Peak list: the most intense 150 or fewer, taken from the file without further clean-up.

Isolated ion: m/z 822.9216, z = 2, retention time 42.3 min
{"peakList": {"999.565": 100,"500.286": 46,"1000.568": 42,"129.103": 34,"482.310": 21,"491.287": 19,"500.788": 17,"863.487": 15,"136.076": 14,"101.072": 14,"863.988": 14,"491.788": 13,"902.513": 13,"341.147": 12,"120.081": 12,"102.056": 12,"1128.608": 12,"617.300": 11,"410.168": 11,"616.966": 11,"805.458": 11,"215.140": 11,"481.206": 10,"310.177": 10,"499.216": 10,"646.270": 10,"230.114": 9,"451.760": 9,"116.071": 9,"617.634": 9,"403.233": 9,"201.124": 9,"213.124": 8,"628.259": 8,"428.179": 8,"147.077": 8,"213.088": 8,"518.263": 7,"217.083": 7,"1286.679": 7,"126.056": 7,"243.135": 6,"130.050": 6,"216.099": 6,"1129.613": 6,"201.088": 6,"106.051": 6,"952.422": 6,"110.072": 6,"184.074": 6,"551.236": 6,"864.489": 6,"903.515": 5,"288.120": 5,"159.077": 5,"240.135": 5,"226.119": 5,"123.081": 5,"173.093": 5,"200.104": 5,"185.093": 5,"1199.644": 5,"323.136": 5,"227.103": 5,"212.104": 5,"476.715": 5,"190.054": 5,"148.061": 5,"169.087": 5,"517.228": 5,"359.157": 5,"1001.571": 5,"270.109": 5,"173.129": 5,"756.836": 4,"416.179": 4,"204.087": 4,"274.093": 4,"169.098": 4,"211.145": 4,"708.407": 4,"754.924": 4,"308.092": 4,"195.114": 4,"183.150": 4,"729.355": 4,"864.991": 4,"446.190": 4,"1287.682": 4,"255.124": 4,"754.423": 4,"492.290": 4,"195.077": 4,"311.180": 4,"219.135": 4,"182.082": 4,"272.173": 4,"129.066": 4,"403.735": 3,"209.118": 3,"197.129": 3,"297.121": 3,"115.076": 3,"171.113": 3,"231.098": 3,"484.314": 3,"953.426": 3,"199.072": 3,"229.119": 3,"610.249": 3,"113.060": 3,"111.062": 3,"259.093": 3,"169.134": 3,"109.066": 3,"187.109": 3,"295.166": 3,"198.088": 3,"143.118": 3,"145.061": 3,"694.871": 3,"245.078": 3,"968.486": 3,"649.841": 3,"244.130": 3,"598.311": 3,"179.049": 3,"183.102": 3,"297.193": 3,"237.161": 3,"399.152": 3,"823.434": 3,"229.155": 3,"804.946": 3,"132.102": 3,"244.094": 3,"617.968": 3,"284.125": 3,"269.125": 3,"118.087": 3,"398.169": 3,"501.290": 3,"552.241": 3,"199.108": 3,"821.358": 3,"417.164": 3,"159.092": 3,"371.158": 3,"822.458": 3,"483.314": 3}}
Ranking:
#1 ETQSAEPPPPEPPRI (99%)
Chemical formula: C72H113N19O25
Precursor mass error: +8.0 ppm
Bond coverage: 10 of 14
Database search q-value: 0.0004
Taxon: Mus musculus
Precursor neutral mass: 1643.829 Da
Order not shown by the fragments: E1-T2, P10-E11, P12-R14
Peak identities:
m/z 101.072: immonium Q
m/z 102.056: a1
m/z 132.102: y1
m/z 159.077: SA internal
m/z 173.093: AE-CO internal
m/z 195.114: PP internal
m/z 198.088: QS-H2O internal
m/z 199.108: EP-CO internal
m/z 201.088: AE internal
m/z 212.104: TQ-H2O internal
m/z 213.088: b2-H2O
m/z 216.099: QS internal
m/z 227.103: EP internal
m/z 230.114: TQ internal
m/z 231.098: b2
m/z 270.109: SAE-H2O internal
m/z 288.120: SAE internal
m/z 341.147: b3-H2O
m/z 359.157: b3
m/z 403.233: y7++
m/z 403.735: y7++ isotope
m/z 416.179: QSAE internal
m/z 428.179: b4-H2O
m/z 446.190: b4
m/z 451.760: y8++
m/z 482.310: y4
m/z 483.314: y4 isotope
m/z 499.216: b5-H2O
m/z 500.286: y9++
m/z 500.788: y9++ isotope
m/z 501.290: y9++ 2nd isotope
m/z 517.228: b5
m/z 518.263: PPPPE internal
m/z 628.259: b6-H2O
m/z 646.270: b6
m/z 708.407: y6
m/z 805.458: y7
m/z 902.513: y8
m/z 903.515: y8 isotope
m/z 999.565: y9
m/z 1000.568: y9 isotope
m/z 1001.571: y9 2nd isotope
m/z 1128.608: y10
m/z 1129.613: y10 isotope
m/z 1199.644: y11
m/z 1286.679: y12
m/z 1287.682: y12 isotope

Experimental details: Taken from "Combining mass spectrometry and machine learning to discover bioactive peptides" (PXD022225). The sample was obtained from Mus musculus. No protease was used to prepare these peptides. Fragmentation mode: HCD.